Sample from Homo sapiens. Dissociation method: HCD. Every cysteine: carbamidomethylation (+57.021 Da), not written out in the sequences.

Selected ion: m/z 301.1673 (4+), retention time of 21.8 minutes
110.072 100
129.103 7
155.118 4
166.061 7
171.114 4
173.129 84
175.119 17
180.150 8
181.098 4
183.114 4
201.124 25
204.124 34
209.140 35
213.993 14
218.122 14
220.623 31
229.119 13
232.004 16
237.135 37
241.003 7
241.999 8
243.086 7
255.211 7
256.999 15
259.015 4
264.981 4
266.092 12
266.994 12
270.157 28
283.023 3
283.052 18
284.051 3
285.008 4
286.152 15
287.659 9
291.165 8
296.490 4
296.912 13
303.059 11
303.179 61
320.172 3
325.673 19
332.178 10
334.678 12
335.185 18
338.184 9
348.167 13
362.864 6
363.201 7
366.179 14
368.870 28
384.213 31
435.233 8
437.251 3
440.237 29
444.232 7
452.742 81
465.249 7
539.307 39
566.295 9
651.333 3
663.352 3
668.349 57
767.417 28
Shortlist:
#1 PTVHVEVHQR (firm, 99%)
Modifications: none
Molecular formula: C52H84N18O15
Mass error: +3.1 ppm
Cleavages seen: 9 of 9
Protein match: Pachytene checkpoint protein 2 homolog (TRIP13, Q15645)
Protein positions: 19-28
Species: Homo sapiens
Assigned peaks:
y1 +R 175.119
y2 +Q 303.179
y3 +H 440.237
y3²⁺ 220.623
y4 +V 539.307
y4²⁺ 270.157
y5 +E 668.349
y5²⁺ 334.678
y6 +V 767.417
y6²⁺ 384.213
y7²⁺ +H 452.742
y8³⁺ +V 335.185
y9³⁺ +T 368.870
b4 435.233
b4²⁺ 218.122
b6 +VE 663.352
b6²⁺ 332.178
y2-NH3 286.152
y5-H2O²⁺ 325.673
y7-NH3²⁺ 444.232
b2-H2O 181.098
a2 171.114
precursor-NH3⁴⁺ 296.912
int. TV-CO 173.129
int. TV-H2O 183.114
int. TV 201.124
int. VH-CO 209.140
int. VE 229.119
int. VH 237.135
int. TVH-H2O 320.172
int. TVH 338.184
int. HVE-H2O 348.167
int. HVE 366.179
int. TVHV 437.251
int. VHVE 465.249
imm H 110.072